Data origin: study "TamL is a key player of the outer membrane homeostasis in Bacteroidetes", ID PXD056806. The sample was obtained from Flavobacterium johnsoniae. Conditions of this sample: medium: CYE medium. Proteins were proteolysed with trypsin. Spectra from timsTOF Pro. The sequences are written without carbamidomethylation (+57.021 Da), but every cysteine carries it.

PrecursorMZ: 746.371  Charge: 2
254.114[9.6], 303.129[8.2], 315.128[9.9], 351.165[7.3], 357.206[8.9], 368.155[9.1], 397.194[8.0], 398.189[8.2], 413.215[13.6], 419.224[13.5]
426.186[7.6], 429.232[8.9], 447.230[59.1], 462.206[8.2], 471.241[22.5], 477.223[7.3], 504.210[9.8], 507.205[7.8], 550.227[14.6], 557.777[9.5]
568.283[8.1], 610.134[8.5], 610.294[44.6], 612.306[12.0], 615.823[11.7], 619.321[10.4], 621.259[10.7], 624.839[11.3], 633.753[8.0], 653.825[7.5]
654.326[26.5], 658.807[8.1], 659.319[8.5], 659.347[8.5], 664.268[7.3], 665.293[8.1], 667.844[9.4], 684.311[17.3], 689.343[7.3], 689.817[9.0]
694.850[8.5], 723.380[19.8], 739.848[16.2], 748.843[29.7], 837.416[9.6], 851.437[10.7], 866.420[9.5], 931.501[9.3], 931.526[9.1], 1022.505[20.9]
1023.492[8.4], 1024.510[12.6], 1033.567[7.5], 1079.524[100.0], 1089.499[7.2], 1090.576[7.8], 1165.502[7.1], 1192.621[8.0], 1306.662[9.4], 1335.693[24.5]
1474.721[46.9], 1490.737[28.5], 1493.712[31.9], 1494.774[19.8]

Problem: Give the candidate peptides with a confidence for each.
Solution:
1. NANLGNANIYSANR | high

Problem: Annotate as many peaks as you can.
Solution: 447.230: y4; 610.294: y5; 723.380: y6; 837.416: y7; 1022.505: y9; 1079.524: y10; 1192.621: y11; 1306.662: y12; 653.825: y12^2+; 689.343: y13^2+; 413.215: b4